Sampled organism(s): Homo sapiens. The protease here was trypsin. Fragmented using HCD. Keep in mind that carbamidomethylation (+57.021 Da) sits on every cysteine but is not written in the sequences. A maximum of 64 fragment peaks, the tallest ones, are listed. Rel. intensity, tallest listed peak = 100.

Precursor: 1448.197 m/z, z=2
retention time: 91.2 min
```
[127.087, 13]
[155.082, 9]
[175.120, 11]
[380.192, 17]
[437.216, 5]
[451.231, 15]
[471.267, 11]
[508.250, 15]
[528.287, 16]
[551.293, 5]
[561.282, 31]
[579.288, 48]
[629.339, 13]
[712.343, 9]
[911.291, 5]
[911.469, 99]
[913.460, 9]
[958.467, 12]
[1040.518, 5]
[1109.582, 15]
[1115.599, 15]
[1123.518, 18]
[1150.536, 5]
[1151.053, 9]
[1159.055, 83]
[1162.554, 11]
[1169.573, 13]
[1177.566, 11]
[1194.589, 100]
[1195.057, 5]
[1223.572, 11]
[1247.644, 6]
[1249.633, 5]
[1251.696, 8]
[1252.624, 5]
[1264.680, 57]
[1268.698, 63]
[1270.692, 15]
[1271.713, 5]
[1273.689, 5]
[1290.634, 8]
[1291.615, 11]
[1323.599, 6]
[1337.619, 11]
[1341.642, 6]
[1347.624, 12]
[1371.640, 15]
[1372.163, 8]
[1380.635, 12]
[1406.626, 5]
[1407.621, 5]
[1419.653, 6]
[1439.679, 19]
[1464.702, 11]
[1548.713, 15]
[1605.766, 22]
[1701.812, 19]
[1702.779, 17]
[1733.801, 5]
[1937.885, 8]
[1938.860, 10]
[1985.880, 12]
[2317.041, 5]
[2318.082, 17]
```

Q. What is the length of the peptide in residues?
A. The peptide has 33 residues.

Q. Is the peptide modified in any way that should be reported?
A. The answer is no.

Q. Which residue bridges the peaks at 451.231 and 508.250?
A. Here the gap is 57.019, a match for glycine (G) with its residue mass of 57.021.

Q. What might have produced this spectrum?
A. GPPGAAGAPGPQGFQGPAGEPGEPGQTGPAGAR
Confidence: 0.99

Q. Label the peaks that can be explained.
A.
175.12  y1
471.27  y5
528.29  y6
629.34  y7
911.47  y10
1040.52  y11
1194.59  y13
1380.64  y15
1548.71  y17
1605.77  y18
1733.80  y19
1937.89  y21
1159.06  y25++
155.08  b2
380.19  b5
451.23  b6
508.25  b7
579.29  b8
958.47  b12
1162.55  b14
1290.63  b15
1347.62  b16
1701.81  b20
1177.57  y13-NH3
1150.54  y25-NH3++
561.28  b8-H2O
127.09  a2
551.29  a8
1439.68  parent-NH3++
437.22  int. PGPQG

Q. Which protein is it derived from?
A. Collagen alpha-2(I) chain (COL1A2, P08123), residues 100 to 132.